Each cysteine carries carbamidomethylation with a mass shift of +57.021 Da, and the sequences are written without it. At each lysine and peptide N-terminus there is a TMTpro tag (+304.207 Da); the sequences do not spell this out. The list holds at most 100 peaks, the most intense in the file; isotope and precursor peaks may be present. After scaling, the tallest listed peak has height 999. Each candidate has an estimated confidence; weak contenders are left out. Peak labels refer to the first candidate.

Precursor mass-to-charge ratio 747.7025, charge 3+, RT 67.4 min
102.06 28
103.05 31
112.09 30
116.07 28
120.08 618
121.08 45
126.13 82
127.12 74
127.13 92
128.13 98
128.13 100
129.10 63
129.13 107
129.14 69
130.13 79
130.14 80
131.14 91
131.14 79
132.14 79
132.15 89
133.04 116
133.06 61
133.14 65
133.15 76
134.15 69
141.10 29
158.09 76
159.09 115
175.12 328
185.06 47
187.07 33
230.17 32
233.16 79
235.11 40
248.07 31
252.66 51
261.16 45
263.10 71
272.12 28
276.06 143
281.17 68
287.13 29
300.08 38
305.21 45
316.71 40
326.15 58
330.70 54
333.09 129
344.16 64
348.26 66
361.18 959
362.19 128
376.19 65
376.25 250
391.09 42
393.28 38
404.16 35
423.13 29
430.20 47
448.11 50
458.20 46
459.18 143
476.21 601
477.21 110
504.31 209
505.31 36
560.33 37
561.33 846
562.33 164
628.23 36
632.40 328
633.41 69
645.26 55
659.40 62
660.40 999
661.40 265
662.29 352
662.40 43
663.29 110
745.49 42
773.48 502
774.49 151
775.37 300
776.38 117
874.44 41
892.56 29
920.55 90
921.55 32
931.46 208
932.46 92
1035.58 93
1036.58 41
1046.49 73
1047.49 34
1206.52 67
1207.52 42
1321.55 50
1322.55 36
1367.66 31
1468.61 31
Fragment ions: 175.12 (y1 +R), 361.18 (y3 +GE), 476.21 (y4 +N(deam)), 662.29 (y5 +W), 775.37 (y6 +L), 874.44 (y7 +V), 931.46 (y8 +G), 1046.49 (y9 +D), 1206.52 (y10 +C), 1321.55 (y11 +D), 1468.61 (y12 +F), 376.25 (b1 +A), 504.31 (b2 +Q), 561.33 (b3 +G), 660.40 (b4 +V), 773.48 (b5 +L), 920.55 (b6 +F), 1035.58 (b7 +D), 1367.66 (b10 +CDG), 158.09 (y1-NH3), 287.13 (y2-NH3), 344.16 (y3-NH3), 458.20 (y4-H2O), 459.18 (y4-NH3), 645.26 (y5-NH3), 348.26 (a1), 632.40 (a4), 745.49 (a5), 892.56 (a6), 187.07 (internal GE), 233.16 (internal LF-CO), 235.11 (internal FD-CO), 248.07 (internal DC-CO), 261.16 (internal LF), 263.10 (internal FD), 272.12 (internal DGV), 276.06 (internal DC), 333.09 (internal CDG), 376.19 (internal LFD), 391.09 (internal DCD), 423.13 (internal FDC), 448.11 (internal DCDG), 102.06 (Imm-E), 112.09 (Imm-R-NH3), 120.08 (Imm-F), 133.04 (Imm-C(cam)), 159.09 (Imm-W), 305.21 (tag ion), 126.13 (tag reporter), 127.12 (tag reporter), 127.13 (tag reporter), 128.13 (tag reporter), 128.13 (tag reporter), 129.13 (tag reporter), 129.14 (tag reporter), 130.13 (tag reporter), 130.14 (tag reporter), 131.14 (tag reporter), 131.14 (tag reporter), 132.14 (tag reporter), 132.15 (tag reporter), 133.14 (tag reporter), 133.15 (tag reporter), 134.15 (tag reporter), 121.08 (Imm-F isotope), 362.19 (y3 isotope), 477.21 (y4 isotope), 505.31 (b2 isotope), 562.33 (b3 isotope), 633.41 (a4 isotope), 661.40 (b4 isotope), 662.40 (b4 2nd isotope), 663.29 (y5 isotope), 774.49 (b5 isotope), 776.38 (y6 isotope), 921.55 (b6 isotope), 932.46 (y8 isotope), 1036.58 (b7 isotope), 1047.49 (y9 isotope), 1207.52 (y10 isotope), 1322.55 (y11 isotope)
Top hit: AQGVLFDCDGVLWN(deam)GER [high]
Modifications: deamidation on N14
Theoretical neutral mass: 2240.0857 Da
Explained intensity: 93%
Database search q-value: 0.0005
Taxon: Homo sapiens

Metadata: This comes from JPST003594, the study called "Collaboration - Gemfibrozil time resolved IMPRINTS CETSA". Sample from Homo sapiens. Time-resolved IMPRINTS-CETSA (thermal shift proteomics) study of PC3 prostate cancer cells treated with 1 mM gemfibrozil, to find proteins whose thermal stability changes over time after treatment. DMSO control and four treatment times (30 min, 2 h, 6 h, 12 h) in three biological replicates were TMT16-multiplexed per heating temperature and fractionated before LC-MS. Conditions of this sample: strain: PC3; fraction: 7. Proteolysis: trypsin. Acquired on Q Exactive with HCD.